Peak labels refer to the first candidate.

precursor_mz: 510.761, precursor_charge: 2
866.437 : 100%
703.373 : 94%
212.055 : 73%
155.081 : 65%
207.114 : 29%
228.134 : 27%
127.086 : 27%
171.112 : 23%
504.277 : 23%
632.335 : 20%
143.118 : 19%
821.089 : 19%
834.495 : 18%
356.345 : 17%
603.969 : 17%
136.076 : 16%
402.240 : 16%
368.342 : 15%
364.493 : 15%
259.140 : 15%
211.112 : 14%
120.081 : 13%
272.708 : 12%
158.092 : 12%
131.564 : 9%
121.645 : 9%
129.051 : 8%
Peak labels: y4 (504.277), y5 (632.335), y6 (703.373), y7 (866.437), b2 (155.081), y1-17 (158.092), y2-17 (259.140), a2 (127.086), imm(Y) (136.076)
Suggested sequence: GPYAQEVTR 99%
Modifications: none
Formula: C44H69N13O15
Bonds covered: 4 of 8
Species: Candidatus Thiodictyon
Residues whose order the peaks leave open: G1-P2, E6-R9

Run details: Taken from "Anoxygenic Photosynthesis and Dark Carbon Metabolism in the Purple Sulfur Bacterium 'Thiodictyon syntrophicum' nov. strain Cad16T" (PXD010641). Material from Candidatus Thiodictyon syntrophicum str. Cad16 was analysed. Sample details: strain: Cad16T; genome: GCA_002813775.1; material: cells from in situ dialysis bag culture; medium: autotrophic Pfennig's medium II; setting: Lake Cadagno chemocline, in situ. Proteins were cut into peptides with trypsin. Instrument: Q Exactive; fragmentation: HCD.